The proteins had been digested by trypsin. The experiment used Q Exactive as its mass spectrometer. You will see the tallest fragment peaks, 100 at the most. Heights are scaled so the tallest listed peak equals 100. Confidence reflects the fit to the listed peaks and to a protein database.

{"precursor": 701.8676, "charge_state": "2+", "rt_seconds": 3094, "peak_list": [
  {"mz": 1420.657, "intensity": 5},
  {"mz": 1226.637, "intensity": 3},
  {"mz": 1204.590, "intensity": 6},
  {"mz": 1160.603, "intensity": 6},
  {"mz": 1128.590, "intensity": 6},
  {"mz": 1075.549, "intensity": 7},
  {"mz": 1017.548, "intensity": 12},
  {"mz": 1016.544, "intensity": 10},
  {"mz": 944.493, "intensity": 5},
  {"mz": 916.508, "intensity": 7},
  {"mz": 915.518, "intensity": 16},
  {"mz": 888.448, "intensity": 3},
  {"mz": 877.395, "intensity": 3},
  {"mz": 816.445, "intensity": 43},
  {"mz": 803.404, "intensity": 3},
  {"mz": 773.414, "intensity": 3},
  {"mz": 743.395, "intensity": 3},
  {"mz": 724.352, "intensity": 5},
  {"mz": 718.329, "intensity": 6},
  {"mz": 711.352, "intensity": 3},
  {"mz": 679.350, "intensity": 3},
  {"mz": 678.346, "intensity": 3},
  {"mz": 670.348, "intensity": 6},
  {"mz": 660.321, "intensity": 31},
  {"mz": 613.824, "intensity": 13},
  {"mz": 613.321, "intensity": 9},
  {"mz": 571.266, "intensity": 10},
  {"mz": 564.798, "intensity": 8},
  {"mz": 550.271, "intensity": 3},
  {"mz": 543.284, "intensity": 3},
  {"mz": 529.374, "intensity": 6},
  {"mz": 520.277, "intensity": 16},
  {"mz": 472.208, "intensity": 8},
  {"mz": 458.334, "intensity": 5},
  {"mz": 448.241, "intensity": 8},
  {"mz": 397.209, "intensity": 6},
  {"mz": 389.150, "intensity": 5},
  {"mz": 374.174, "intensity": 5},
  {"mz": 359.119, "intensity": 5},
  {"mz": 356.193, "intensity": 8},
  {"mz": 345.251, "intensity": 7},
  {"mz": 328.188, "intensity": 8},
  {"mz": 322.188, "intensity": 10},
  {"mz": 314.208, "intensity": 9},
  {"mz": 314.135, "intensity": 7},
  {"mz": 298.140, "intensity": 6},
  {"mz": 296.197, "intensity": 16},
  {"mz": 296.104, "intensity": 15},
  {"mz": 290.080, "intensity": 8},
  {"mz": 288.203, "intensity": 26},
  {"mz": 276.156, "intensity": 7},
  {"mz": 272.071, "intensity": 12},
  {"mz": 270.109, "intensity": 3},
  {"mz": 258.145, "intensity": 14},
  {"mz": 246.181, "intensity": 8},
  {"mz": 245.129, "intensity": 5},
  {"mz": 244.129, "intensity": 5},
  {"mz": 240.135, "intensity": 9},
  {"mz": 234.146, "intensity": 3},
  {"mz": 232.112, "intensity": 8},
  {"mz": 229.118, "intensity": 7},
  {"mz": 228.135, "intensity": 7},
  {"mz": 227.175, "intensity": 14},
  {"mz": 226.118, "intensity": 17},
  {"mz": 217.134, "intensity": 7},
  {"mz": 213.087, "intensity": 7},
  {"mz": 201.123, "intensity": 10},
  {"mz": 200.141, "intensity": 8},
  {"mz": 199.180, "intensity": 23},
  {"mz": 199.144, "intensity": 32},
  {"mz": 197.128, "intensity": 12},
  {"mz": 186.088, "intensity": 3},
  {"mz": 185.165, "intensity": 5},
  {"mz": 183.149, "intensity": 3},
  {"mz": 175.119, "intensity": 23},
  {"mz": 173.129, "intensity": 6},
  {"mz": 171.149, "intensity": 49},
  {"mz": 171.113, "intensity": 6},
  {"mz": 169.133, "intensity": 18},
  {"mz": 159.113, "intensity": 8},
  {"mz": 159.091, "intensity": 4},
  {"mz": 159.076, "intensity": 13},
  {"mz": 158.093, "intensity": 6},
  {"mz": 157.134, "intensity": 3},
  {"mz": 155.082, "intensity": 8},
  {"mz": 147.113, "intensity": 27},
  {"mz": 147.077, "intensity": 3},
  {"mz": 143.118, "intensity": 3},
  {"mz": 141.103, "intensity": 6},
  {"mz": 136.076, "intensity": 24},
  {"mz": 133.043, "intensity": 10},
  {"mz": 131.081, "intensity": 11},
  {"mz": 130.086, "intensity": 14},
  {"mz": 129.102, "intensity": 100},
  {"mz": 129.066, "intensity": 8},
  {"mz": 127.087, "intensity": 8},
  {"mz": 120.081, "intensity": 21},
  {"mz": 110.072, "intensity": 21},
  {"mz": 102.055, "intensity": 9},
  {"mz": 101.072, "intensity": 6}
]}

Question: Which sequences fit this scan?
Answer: VVEC[+57.0215]VN[+0.9840]GDALVVK, 95%

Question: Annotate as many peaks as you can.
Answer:
- E immonium, 102.055
- y1-H2O, 129.102
- y1-NH3, 130.086
- C(cam) immonium, 133.043
- y1, 147.113
- a2, 171.149
- b2, 199.144
- y2, 246.181
- b3, 328.188
- y3, 345.251
- internal N[+0.9840]GDA, 359.119
- internal VEC[+57.0215], 389.150
- y4, 458.334
- y5, 529.374
- y8, 816.445
- y9, 915.518
- y10, 1075.549
- y11, 1204.590

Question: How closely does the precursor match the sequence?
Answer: The error is +2.3 ppm, given a calculated m/z of 701.8660.

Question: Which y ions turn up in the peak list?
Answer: y1, y2, y3, y4, y5, y8, y9, y10 and y11.